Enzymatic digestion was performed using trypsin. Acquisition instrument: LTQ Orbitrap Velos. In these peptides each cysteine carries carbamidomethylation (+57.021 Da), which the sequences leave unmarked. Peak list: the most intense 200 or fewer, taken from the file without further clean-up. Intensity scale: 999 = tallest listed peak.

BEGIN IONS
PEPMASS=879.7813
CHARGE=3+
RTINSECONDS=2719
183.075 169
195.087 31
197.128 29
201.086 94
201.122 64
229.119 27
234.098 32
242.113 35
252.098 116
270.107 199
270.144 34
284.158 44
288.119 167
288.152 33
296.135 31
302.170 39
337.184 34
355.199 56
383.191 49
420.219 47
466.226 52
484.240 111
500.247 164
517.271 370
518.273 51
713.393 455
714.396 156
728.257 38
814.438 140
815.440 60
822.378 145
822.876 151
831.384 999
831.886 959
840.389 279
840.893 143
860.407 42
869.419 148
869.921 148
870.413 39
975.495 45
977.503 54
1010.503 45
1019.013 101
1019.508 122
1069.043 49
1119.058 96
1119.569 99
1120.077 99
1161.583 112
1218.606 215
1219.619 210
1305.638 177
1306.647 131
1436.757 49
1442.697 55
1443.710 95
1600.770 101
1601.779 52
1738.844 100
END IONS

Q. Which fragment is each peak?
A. 183.075 b2-H2O, 195.087 internal-HG, 197.128 internal-PV, 201.086 b2, 201.122 internal-SI, 242.113 internal-SGP, 270.107 b3-H2O, 284.158 internal-SIT-H2O, 288.119 b3, 296.135 internal-HGT, 302.170 internal-SIT, 383.191 b4-H2O, 420.219 y4, 484.240 b5-H2O, 500.247 y5-NH3, 517.271 y5, 518.273 y5 13C, 713.393 y7, 714.396 y7 13C, 814.438 y8, 815.440 y8 13C, 860.407 y17-H2O(2+), 869.419 y17(2+), 869.921 y17(2+) 13C, 975.495 y19(2+), 977.503 y9, 1010.503 y20-NH3(2+), 1019.013 y20(2+), 1019.508 y20(2+) 13C, 1119.058 y22(2+), 1119.569 y22(2+) 13C, 1120.077 y22(2+) 13C2, 1161.583 y11, 1218.606 y12, 1219.619 y12 13C, 1305.638 y13, 1306.647 y13 13C, 1442.697 y14, 1443.710 y14 13C, 1600.770 y16, 1601.779 y16 13C

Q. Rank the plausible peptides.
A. EASITVSVLHGTHSGPSYTPVPGSTR, probability 0.99